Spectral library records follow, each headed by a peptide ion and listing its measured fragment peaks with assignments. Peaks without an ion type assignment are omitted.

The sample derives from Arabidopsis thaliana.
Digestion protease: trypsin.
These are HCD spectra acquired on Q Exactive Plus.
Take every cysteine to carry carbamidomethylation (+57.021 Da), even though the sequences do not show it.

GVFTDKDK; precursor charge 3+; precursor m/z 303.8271
```
120.08 ; intensité 1000 = Imm-F
129.10 ; intensité 829 = a2
130.09 ; intensité 59 = y1-NH3
147.11 ; intensité 60 = y1
157.10 ; intensité 47 = b2
221.13 ; intensité 70 = internal FT-CO
231.11 ; intensité 11 = internal FT-H2O
244.13 ; intensité 69 = y2-H2O
245.11 ; intensité 13 = y2-NH3
249.12 ; intensité 11 = internal FT
262.14 ; intensité 120 = y2
359.15 ; intensité 36 = internal DKD
372.22 ; intensité 22 = y3-H2O
390.23 ; intensité 72 = y3
460.20 ; intensité 58 = internal TDKD
487.25 ; intensité 13 = y4-H2O
492.25 ; intensité 14 = internal FTDK
505.26 ; intensité 69 = y4
588.30 ; intensité 13 = y5-H2O
606.31 ; intensité 117 = y5
```
Estimated confidence: 0.99

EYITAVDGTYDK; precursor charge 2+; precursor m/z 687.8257
```
129.10 ; intensité 170 = y1-H2O
136.08 ; intensité 1000 = Imm-Y
147.11 ; intensité 68 = y1
173.09 ; intensité 71 = internal TA
197.13 ; intensité 73 = internal IT-H2O
215.14 ; intensité 72 = internal IT
262.14 ; intensité 98 = y2
265.12 ; intensité 547 = a2
275.10 ; intensité 100 = b2-H2O
293.11 ; intensité 208 = b2
425.20 ; intensité 108 = y3
489.24 ; intensité 66 = b4-H2O
583.27 ; intensité 199 = y5
698.30 ; intensité 141 = y6
797.37 ; intensité 120 = y7
868.41 ; intensité 110 = y8
969.45 ; intensité 162 = y9
```
Estimated confidence: 0.99